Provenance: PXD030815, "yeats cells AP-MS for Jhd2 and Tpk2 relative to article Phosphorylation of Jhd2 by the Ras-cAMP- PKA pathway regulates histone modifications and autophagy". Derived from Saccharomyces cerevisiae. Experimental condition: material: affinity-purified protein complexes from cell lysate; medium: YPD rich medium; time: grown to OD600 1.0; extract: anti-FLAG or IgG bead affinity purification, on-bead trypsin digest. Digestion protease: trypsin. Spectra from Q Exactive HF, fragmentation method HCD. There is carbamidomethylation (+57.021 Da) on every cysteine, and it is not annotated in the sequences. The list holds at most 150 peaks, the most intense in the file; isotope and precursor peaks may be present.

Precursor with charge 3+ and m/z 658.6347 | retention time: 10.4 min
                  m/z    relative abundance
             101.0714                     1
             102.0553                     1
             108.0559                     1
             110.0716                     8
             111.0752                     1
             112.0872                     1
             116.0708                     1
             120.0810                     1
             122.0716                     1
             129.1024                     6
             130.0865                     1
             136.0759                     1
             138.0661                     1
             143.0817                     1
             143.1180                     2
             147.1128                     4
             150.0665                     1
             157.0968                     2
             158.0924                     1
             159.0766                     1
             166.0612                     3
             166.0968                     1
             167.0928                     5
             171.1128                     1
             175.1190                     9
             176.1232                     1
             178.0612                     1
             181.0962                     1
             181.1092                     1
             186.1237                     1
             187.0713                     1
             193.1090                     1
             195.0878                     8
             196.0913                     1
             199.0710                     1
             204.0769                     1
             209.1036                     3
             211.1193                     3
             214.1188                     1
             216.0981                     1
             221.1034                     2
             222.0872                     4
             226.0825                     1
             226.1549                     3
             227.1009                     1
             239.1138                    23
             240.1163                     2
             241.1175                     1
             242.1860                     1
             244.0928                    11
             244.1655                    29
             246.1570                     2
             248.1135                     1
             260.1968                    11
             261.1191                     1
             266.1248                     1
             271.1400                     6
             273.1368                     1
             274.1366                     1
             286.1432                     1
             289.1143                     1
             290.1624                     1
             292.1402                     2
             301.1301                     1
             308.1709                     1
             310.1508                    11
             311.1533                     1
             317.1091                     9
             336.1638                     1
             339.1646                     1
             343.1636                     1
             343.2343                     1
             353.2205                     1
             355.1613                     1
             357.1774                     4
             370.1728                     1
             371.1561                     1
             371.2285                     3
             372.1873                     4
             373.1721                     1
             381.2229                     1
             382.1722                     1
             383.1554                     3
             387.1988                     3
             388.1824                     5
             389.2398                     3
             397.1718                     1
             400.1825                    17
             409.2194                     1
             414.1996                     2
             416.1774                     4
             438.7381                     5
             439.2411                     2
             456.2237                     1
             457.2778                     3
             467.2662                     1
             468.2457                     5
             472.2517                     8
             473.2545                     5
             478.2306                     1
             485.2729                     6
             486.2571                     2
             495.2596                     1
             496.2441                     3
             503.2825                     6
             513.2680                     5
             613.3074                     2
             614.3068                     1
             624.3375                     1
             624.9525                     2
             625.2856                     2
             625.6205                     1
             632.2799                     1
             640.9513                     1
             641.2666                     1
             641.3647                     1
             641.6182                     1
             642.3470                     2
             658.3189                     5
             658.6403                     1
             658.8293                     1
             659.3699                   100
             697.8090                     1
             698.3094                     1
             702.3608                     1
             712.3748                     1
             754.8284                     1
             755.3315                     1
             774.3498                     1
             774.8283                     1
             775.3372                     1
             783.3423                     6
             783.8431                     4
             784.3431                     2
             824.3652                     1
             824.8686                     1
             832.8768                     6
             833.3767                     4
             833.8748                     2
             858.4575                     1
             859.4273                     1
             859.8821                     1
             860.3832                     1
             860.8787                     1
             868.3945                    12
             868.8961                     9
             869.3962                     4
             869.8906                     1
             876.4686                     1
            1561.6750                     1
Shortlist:
- THAVGNNCEDFVSRPDR (very strong, 99%)
Modified residues: only the fixed ones | Calculated monoisotopic mass: 1972.8810 Da | Precursor mass error: +0.7 ppm | Backbone bonds with an ion: 9 of 16 | Source protein: Fatty acid synthase subunit beta (FAS1, P07149) | Location: 1301-1317 | Organism: Saccharomyces cerevisiae | Observed mass: 1972.882 Da | Termini: one end was not made by the enzyme | Order not shown by the fragments: N7-D10, F11-R14, P15-D16
Fragment matches: y1 175.1190; y3 387.1988; y7 876.4686; y7 2+ 438.7381; y11 2+ 697.8090; y12 2+ 754.8284; y13 2+ 783.3423; y14 2+ 832.8768; y15 2+ 868.3945; y16 3+ 624.9525; b2 239.1138; b3 310.1508; b4 409.2194; y1-NH3 158.0924; y3-NH3 370.1728; y5-NH3 613.3074; y6-NH3 712.3748; y7-H2O 858.4575; y10-NH3 2+ 632.2799; y13-NH3 2+ 774.8283; y14-NH3 2+ 824.3652; y15-NH3 2+ 859.8821; b2-H2O 221.1034; b3-H2O 292.1402; a2 211.1193; a4 381.2229; int(VGN) 271.1400; int(HAV) 308.1709; int(SRPD) 456.2237; immonium E 102.0553; immonium H 110.0716; immonium R-NH3 112.0872; immonium F 120.0810; immonium H 13C 111.0752; y1 13C 176.1232; b2 13C 240.1163; b2 13C2 241.1175; b3 13C 311.1533; y7 2+ 13C 439.2411; y5-NH3 13C 614.3068; y16 3+ 13C 625.2856; y16 3+ 13C2 625.6205; y11 2+ 13C 698.3094; y12 2+ 13C 755.3315; y13 2+ 13C 783.8431; y13 2+ 13C2 784.3431; y14-NH3 2+ 13C 824.8686; y14 2+ 13C 833.3767; y14 2+ 13C2 833.8748; y15-NH3 2+ 13C 860.3832; y15-NH3 2+ 13C2 860.8787; y15 2+ 13C 868.8961; y15 2+ 13C2 869.3962; y15 2+ 13C3 869.8906